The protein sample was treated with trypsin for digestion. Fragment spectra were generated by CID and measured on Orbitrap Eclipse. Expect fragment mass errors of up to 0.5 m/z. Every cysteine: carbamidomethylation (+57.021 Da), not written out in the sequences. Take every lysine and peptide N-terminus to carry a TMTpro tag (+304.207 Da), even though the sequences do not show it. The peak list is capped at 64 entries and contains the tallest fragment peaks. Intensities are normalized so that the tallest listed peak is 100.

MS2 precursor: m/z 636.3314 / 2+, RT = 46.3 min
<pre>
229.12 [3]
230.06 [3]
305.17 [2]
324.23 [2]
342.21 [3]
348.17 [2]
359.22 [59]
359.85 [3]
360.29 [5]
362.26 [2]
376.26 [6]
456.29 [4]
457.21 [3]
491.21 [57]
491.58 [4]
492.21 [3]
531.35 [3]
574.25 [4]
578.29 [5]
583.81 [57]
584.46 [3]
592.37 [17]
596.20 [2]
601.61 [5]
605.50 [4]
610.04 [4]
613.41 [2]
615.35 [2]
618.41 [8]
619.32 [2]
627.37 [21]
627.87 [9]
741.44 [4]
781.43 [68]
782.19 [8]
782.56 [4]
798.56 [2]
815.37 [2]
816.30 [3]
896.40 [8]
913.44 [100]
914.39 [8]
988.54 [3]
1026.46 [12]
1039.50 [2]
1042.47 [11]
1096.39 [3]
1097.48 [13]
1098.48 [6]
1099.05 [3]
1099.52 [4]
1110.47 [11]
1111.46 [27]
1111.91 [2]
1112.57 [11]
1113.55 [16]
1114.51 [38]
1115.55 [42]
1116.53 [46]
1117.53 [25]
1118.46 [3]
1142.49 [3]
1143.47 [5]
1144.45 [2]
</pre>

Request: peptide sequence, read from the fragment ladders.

Precursor record: m/z 636.3314 | charge 2+ | neutral mass 1270.648 Da.

The y ladder begins at 19.018 (water plus a proton) and is read from the C-terminus:
y ion 359.22: +340.20 = residues left unassigned
y ion 531.35: +172.13 = a gap, perhaps A + T, or D + G
y ion 781.43: +250.08 = a gap, perhaps H + L/I, or S + Y
y ion 896.40: +114.97 = D
Interval from the last y ion to the full peptide (MH+): 375.26 = A with the terminal +304.21

For the b series, read from the N-terminus and start from a proton (1.007):
b1 376.26: +375.25 = A with the terminal +304.21
b2 491.21: +114.95 = D
b3 578.29: +87.08 = S
b4 741.44: +163.15 = Y
b6 913.44: +172.00 = a gap, perhaps A + T, or D + G
b7 1026.46: +113.02 = L/I
b8 1097.48: +71.02 = A
MH+ less water exceeds the last b ion by 156.16, corresponding to R

Putting the steps together: ADSY[gap 172.00]LAR. This is not a full sequence. L stands for leucine or isoleucine, which have the same mass.

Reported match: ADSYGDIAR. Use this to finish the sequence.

172.00 Da is GD, whose residues add up to 172.048.
Calculated mass 1270.648 Da; observed 1270.648 Da.

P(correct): 99%
Peaks accounted for: 342.21 [y3-NH3]; 359.22 [y3]; 376.26 [b1]; 456.29 [y4-H2O]; 491.21 [b2]; 531.35 [y5]; 578.29 [b3]; 627.37 [precursor-H2O^2]; 741.44 [b4]; 781.43 [y7]; 896.40 [y8]; 913.44 [b6]; 914.39 [b6 iso1]; 1026.46 [b7]; 1097.48 [b8]; 1098.48 [b8 iso1]